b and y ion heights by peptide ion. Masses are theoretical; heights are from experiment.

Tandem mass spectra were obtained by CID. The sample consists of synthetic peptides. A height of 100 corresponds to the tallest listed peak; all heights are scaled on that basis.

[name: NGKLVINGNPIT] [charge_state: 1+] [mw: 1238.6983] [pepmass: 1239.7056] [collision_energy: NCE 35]
413.251 4 b4+
444.245 2 y4+
512.319 11 b5+
615.310 3 y6+
625.403 25 b6+
728.394 17 y7+
739.446 14 b7+
796.468 8 b8+
827.462 7 y8+
910.510 87 b9+
940.546 8 y9+
1007.563 21 b10+
1068.641 17 y10+
1120.647 100 b11+
1125.663 7 y11+

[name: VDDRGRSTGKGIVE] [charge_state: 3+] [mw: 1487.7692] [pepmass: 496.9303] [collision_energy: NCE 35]
148.060 10 y1+
215.103 2 b2+
243.619 2 b4++
247.129 16 y2+
272.130 1 b5++
273.168 1 y5++
301.679 1 y6++
330.130 2 b3+
350.180 7 b6++
352.203 1 y7++
360.213 1 y3+
393.696 1 b7++
417.234 1 y4+
444.220 3 b8++
472.731 3 b9++
473.769 1 y9++
502.280 2 y10++
536.778 18 b10++
543.252 1 b5+
545.329 1 y5+
565.289 15 b11++
580.331 7 y11++
602.351 1 y6+
621.831 46 b12++
637.844 13 y12++
671.365 100 b13++
695.358 2 y13++
699.353 1 b6+
703.398 1 y7+
790.430 2 y8+
944.454 1 b9+
946.532 1 y9+
1003.553 1 y10+
1129.571 1 b11+

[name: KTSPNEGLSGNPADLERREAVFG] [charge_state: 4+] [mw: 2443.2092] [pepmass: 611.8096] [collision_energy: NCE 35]
223.108 1 y2+
230.150 1 b2+
264.642 1 b5++
278.824 1 y7+++
317.182 2 b3+
321.838 1 y8+++
322.176 1 y3+
329.164 4 b6++
339.682 1 y6++
357.674 4 b7++
359.533 1 y9+++
393.213 1 y4+
397.875 1 y10+++
414.217 12 b8++
414.235 12 b4+
421.554 1 y11+++
453.905 5 y12+++
457.733 9 b9++
482.254 1 y8++
486.243 3 b10++
491.920 2 y13+++
522.256 3 y5+
528.278 5 b5+
538.796 3 y9++
539.938 20 y15+++
543.265 4 b11++
577.632 7 y16+++
589.627 1 b17+++
591.791 3 b12++
596.639 7 y17+++
631.828 1 y11++
639.654 1 y18+++
641.661 1 b18+++
657.320 6 b6+
677.668 2 y19+++
678.357 1 y6+
680.354 19 y12++
684.675 1 b19+++
684.823 1 b14++
708.354 1 b20+++
710.019 3 y20+++
714.342 14 b7+
737.376 8 y13++
739.029 5 y21+++
741.365 2 b15++
741.377 2 b21+++
765.887 51 y14++
790.400 1 b22+++
809.403 100 y15++
827.426 9 b8+
834.458 1 y7+
865.945 11 y16++
883.937 1 b17++
894.455 8 y17++
914.458 1 b9+
958.977 1 y18++
963.501 1 y8+
971.479 1 b10+
1026.509 1 b19++
1064.525 1 y20++
1076.585 1 y9+
1085.522 1 b11+

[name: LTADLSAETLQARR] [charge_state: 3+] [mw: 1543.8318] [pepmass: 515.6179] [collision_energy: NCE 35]
166.114 1 y2++
175.119 1 y1+
215.139 6 b2+
265.662 1 y4++
286.176 1 b3+
322.204 1 y5++
331.220 1 y2+
372.727 1 y6++
401.203 1 b4+
402.257 1 y3+
437.249 1 y7++
472.767 2 y8++
572.825 5 y10++
601.319 1 b6+
630.339 12 y11++
643.400 1 y5+
665.857 100 y12++
672.356 1 b7+
716.381 22 y13++
801.399 1 b8+
873.490 1 y7+
902.447 1 b9+

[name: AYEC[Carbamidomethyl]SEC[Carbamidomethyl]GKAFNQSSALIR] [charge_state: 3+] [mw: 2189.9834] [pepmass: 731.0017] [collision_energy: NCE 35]
235.108 14 b2+
288.203 8 y2+
323.698 2 y6++
364.150 9 b3+
387.727 2 y7++
401.287 10 y3+
444.749 7 y8++
472.324 18 y4+
518.283 15 y9++
524.181 10 b4+
543.205 5 b9++
553.801 2 y10++
559.356 47 y5+
578.724 14 b10++
611.213 11 b5+
617.849 15 y11++
646.359 100 y12++
646.388 100 y6+
652.258 26 b11++
709.279 45 b12++
726.375 1 y13++
740.256 7 b6+
773.308 32 b13++
774.447 46 y7+
790.896 23 y14++
816.825 24 b14++
834.412 45 y15++
860.341 5 b15++
888.490 44 y8+
895.859 4 b16++
900.286 9 b7+
914.427 71 y16++
952.401 6 b17++
957.308 5 b8+
978.949 98 y17++
1008.943 6 b18++
1035.558 11 y9+
1060.480 1 y18++
1085.403 7 b9+
1106.595 10 y10+
1156.440 14 b10+
1234.690 1 y11+
1291.712 1 y12+
1303.508 8 b11+
1417.551 1 b12+

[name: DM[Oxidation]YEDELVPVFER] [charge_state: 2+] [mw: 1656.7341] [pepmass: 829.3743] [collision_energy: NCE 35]
263.070 1 b2+
304.162 1 y2+
426.133 1 b3+
430.255 1 y7++
451.230 4 y3+
550.298 1 y4+
552.290 1 y9++
555.176 2 b4+
647.351 100 y5+
670.202 2 b5+
698.343 1 y11++
746.420 14 y6+
771.861 1 y12++
799.245 3 b6+
859.504 5 y7+
912.329 12 b7+
988.546 2 y8+
1011.398 56 b8+
1103.573 4 y9+
1108.450 1 b9+
1207.519 3 b10+
1232.616 2 y10+
1354.587 1 b11+
1395.679 2 y11+
1483.630 1 b12+

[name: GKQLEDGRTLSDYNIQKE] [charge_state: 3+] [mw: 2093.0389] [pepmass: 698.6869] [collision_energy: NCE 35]
214.137 1 b4++
259.153 1 y4++
276.155 10 y2+
314.182 5 b3+
316.174 1 y5++
336.172 1 b6++
397.706 1 y6++
404.214 3 y3+
427.266 5 b4+
442.733 2 b8++
455.219 1 y7++
493.257 3 b9++
498.735 1 y8++
517.298 3 y4+
549.799 14 b10++
555.277 1 y9++
556.309 5 b5+
593.315 4 b11++
631.341 19 y5+
650.828 21 b12++
671.336 24 b6+
683.852 1 y11++
712.362 82 y12++
728.357 1 b7+
732.360 9 b13++
769.876 27 y13++
789.381 35 b14++
794.404 25 y6+
834.397 42 y14++
845.923 39 b15++
884.458 3 b8+
890.939 100 y15++
909.953 100 b16++
954.969 89 y16++
974.000 16 b17++
985.506 1 b9+
996.463 12 y8+
1098.590 4 b10+
1109.547 1 y9+
1185.622 1 b11+
1210.595 2 y10+
1300.649 1 b12+
1423.718 1 y12+
1463.713 1 b13+
1538.745 1 y13+
1577.755 1 b14+
1667.787 1 y14+
1690.839 1 b15+

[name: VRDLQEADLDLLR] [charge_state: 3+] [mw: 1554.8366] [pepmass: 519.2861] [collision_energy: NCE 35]
175.119 27 y1+
186.106 1 b3++
201.147 8 y3++
242.648 2 b4++
256.177 4 b2+
288.203 29 y2+
306.677 17 b5++
315.203 14 y5++
371.198 32 b6++
371.204 32 b3+
372.716 11 y6++
401.287 83 y3+
406.717 100 b7++
408.235 18 y7++
464.230 93 b8++
472.756 16 y8++
484.288 13 b4+
516.314 5 y4+
536.785 2 y9++
578.286 38 b10++
593.327 2 y10++
612.346 22 b5+
629.398 50 y5+
634.828 42 b11++
650.841 4 y11++
691.370 57 b12++
741.389 23 b6+
744.425 91 y6+
812.426 18 b7+
815.462 15 y7+
927.453 23 b8+
944.505 10 y8+
1155.564 1 b10+
1268.648 1 b11+

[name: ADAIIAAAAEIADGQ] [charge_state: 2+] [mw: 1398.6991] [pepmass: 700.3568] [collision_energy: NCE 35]
204.098 2 y2+
258.108 5 b3+
319.125 12 y3+
371.193 17 b4+
390.162 20 y4+
484.277 25 b5+
503.246 37 y5+
555.314 32 b6+
626.351 100 b7+
632.289 51 y6+
697.388 1 b8+
703.326 1 y7+
768.425 53 b9+
774.363 90 y8+
845.400 33 y9+
897.468 36 b10+
916.437 46 y10+
1010.552 33 b11+
1029.521 30 y11+
1081.589 29 b12+
1142.605 3 y12+
1196.616 9 b13+
1213.642 1 y13+
1253.637 11 b14+